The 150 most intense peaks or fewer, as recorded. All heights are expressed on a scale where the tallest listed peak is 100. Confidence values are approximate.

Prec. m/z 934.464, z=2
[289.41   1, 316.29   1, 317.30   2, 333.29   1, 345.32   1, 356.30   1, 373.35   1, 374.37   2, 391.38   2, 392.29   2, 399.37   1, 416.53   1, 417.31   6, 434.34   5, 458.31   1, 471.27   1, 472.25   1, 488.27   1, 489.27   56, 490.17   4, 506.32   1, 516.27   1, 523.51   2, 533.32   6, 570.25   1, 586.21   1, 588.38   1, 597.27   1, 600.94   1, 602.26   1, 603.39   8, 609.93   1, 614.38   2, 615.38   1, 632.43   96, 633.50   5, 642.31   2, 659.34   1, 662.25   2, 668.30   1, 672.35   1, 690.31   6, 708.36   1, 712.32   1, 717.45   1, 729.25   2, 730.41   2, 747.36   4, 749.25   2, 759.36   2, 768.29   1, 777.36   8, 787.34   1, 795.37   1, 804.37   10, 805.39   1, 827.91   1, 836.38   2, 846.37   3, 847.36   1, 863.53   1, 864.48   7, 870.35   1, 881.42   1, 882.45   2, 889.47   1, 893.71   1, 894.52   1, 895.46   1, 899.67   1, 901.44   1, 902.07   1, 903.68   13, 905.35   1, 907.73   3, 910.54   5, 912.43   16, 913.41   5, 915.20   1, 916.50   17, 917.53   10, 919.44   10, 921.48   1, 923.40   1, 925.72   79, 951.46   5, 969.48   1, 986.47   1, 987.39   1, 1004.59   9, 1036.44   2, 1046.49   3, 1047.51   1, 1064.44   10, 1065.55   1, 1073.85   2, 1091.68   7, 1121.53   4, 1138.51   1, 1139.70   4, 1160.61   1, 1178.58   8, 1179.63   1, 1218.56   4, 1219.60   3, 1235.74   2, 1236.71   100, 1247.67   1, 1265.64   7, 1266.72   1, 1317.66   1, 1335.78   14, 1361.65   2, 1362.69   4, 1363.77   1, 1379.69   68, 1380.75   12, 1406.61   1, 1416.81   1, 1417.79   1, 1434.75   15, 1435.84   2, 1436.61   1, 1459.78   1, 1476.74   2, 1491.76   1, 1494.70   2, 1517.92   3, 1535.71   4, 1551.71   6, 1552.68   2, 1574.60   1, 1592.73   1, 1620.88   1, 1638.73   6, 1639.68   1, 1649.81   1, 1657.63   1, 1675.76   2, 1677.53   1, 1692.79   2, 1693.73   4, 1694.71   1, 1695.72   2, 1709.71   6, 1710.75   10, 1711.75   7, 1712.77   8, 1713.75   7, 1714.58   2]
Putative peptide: [+229.1629]-SGDNSSSSLGDVVTGTR
How sure: very high
Modified residues: a TMT 6/10/11-plex tag on the N-terminus
Chemical formula: C71[13C]4H127N22[15N]O32
Monoisotopic mass: 1866.9122 Da
Bonds covered: 15 of 16
Protein: Voltage-dependent L-type calcium channel subunit beta-1 (Cacnb1, Q8R3Z5)
Location: 186-202
Organism: Mus musculus
Precursor neutral mass: 1866.913 Da
Fragment annotation: y4 (434.34), y5 (533.32), y6 (632.43), y7 (747.36), y8 (804.37), y9 (917.53), y10 (1004.59), y11 (1091.68), y12 (1178.58), y13 (1265.64), y14 (1379.69), y16 (1551.71), b1 (317.30), b2 (374.37), b3 (489.27), b4 (603.39), b5 (690.31), b6 (777.36), b7 (864.48), b8 (951.46), b9 (1064.44), b10 (1121.53), b11 (1236.71), b12 (1335.78), b13 (1434.75), b14 (1535.71), b16 (1693.73), y4-NH3 (417.31), y6-H2O (614.38), y14-H2O (1361.65), y14-NH3 (1362.69), y15-H2O (1476.74), b6-H2O (759.36), b7-H2O (846.37), b9-H2O (1046.49), b11-H2O (1218.56), parent-H2O^2 (925.72), b3 M+1 (490.17), y8 M+1 (805.39), b9 M+1 (1065.55), y12 M+1 (1179.63), y13 M+1 (1266.72), y14-NH3 M+1 (1363.77), y14 M+1 (1380.75), b13 M+1 (1435.84), y16 M+1 (1552.68), b16 M+1 (1694.71)

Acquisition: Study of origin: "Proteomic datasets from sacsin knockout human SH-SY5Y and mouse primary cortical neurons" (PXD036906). The sample was sourced from Mus musculus. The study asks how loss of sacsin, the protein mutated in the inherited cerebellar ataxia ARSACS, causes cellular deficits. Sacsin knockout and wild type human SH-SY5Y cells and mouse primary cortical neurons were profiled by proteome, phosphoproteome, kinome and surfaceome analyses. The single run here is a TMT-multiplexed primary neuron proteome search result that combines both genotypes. For digestion, trypsin was used. Method used for fragmentation: CID. The fragment scans are low resolution (about ±0.5 m/z).